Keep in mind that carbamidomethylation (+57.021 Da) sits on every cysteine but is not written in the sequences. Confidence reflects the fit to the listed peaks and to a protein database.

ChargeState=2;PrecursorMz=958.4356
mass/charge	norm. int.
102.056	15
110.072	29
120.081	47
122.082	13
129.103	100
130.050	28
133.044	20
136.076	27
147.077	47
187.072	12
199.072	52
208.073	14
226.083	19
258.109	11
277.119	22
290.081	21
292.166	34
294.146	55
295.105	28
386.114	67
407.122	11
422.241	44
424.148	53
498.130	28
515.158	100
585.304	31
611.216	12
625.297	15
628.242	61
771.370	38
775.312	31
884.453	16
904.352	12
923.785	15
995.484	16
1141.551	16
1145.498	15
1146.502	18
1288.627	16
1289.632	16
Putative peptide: (-17.03)-QNCELFEQLGEYKFQ (confidence 99%)
Mods: cyclisation to pyroglutamate on the N-terminus; Molecular formula: C86H122N20O28S; Protein: Albumin (ALB, P02768); Organism: Homo sapiens
Matched peaks:
immonium E: 102.056
immonium F: 120.081
y1-17: 130.050
immonium C(cam): 133.044
immonium Y: 136.076
y1: 147.077
internal-GE: 187.072
b2-18: 208.073
b2: 226.083
internal-EQ: 258.109
y2-17: 277.119
internal-CE: 290.081
internal-YK: 292.166
y2: 294.146
b3: 386.114
y3: 422.241
b4-17: 498.130
b4: 515.158
y4: 585.304
b5-17: 611.216
b5: 628.242
y6: 771.370
b6: 775.312
y7: 884.453
b7: 904.352
y8-17: 995.484
y9: 1141.551
b9: 1145.498
b9 M+1: 1146.502
y10: 1288.627
y10 M+1: 1289.632

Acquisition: Sample: Homo sapiens. Conditions of this sample: material: cerebrospinal fluid; extract: strong anion exchange eluate, 1.6 M NaCl, chondroitinase ABC; method: Q Exactive, HCD. Fragmentation by HCD.